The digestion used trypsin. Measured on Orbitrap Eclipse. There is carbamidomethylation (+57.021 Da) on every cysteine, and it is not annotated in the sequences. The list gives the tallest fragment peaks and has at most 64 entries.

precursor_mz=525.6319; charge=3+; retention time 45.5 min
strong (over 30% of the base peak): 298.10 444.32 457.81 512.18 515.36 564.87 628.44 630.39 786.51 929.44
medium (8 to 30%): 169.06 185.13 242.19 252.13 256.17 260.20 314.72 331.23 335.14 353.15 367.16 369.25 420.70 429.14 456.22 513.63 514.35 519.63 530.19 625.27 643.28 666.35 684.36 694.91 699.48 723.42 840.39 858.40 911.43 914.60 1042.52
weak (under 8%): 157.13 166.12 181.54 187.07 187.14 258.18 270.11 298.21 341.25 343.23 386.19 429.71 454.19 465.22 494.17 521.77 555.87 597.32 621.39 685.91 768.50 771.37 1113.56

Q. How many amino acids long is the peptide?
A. Number of residues: 15.

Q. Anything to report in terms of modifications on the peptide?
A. None.

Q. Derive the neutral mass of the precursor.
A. 1573.874 Da, from (m/z − 1.00728) × 3.

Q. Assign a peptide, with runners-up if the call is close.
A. EGEMTLKSALALAIK
ID confidence: very strong, 99%

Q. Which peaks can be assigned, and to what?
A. {"y5+": 515.36, "y6+": 628.44, "y11++": 564.87, "y8+": 786.51, "b9-H2O+": 929.44, "y4+": 444.32, "y12++": 630.39, "y9++": 457.81, "b3-H2O+": 298.10, "y10++": 514.35, "b8-H2O+": 858.40, "y3+": 331.23, "y7+": 699.48, "b5-H2O+": 530.19, "y14++": 723.42, "y2+": 260.20, "y6++": 314.72, "y13++": 694.91, "y9+": 914.60, "b2-H2O+": 169.06, "internal ALA": 256.17, "internal AL": 185.13, "b10-H2O+": 1042.52, "y2-H2O+": 242.19, "b6-H2O+": 643.28, "internal ALAL": 369.25, "b4-H2O+": 429.14, "p-H2O+++": 519.63, "internal AL-CO": 157.13, "b9-H2O++": 465.22, "y8-H2O+": 768.50, "y11-H2O++": 555.87, "internal TLK": 343.23, "y5++": 258.18, "b7-H2O++": 386.19, "b7-H2O+": 771.37, "y13-H2O++": 685.91, "b8-H2O++": 429.71, "y12-H2O++": 621.39, "b10-H2O++": 521.77, "b2+": 187.07, "y3++": 166.12, "b11-H2O+": 1113.56, "internal LAL": 298.21}

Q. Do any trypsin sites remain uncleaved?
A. 1 left uncut: after K7.

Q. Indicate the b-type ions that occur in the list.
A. b2.